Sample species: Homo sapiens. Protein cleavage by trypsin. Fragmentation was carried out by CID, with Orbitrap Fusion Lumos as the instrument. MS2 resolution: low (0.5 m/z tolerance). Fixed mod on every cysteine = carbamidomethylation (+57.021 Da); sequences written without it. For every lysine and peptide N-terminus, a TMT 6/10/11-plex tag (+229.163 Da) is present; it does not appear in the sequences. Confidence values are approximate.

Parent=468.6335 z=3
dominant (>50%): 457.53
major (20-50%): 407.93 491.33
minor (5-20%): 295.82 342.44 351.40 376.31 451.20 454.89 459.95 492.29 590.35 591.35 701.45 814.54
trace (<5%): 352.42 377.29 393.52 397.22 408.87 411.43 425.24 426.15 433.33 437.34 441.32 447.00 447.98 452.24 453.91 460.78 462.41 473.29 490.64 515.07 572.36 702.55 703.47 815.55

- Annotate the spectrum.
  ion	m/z
y3++	295.82
b5++	351.40
y1	376.31
y1 isotope	377.29
b6++	407.93
b7++	457.53
y2	491.33
y2 isotope	492.29
b8++	515.07
y3	590.35
y3 isotope	591.35
b5	701.45
b5 isotope	702.55
b6	814.54
b6 isotope	815.55

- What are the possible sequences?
  1) SIVTALVDK - confident